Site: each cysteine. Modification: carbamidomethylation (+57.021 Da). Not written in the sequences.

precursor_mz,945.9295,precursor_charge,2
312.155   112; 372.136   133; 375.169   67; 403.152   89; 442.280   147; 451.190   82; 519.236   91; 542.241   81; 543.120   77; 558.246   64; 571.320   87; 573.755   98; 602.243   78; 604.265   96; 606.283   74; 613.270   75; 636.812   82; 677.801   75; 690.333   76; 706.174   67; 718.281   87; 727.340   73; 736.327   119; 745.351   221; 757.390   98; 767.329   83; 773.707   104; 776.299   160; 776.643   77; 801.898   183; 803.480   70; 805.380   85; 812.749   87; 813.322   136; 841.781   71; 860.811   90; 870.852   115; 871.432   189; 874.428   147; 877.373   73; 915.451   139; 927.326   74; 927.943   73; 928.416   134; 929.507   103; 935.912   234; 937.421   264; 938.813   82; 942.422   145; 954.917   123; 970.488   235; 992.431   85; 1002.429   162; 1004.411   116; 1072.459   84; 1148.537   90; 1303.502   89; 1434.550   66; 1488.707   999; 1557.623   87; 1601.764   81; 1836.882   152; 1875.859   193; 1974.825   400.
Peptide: ECLPNCFVNGEEPVAR - 90%
PTMs: only the fixed ones | Calculated mass: 1889.8400 Da | Cleavages seen: 7 of 15 | Protein's organism: Flavobacterium johnsoniae | Neutral mass: 1889.844 Da
Assignments:
* 372.136 = int(PNC)
* 375.169 = a3
* 442.280 = y4
* 571.320 = y5
* 736.327 = y13-NH3^2+
* 757.390 = y7
* 871.432 = y8
* 937.421 = precursor-NH3^2+
* 970.488 = y9
* 1002.429 = b8-H2O
* 1303.502 = b11-NH3
* 1488.707 = y13
* 1601.764 = y14

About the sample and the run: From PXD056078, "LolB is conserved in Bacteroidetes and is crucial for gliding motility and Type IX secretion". Source species: Flavobacterium johnsoniae. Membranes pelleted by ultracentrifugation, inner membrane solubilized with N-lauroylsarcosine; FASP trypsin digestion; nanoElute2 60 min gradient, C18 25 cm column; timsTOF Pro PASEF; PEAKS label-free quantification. Cleaved with trypsin. The peptides were measured on timsTOF Pro.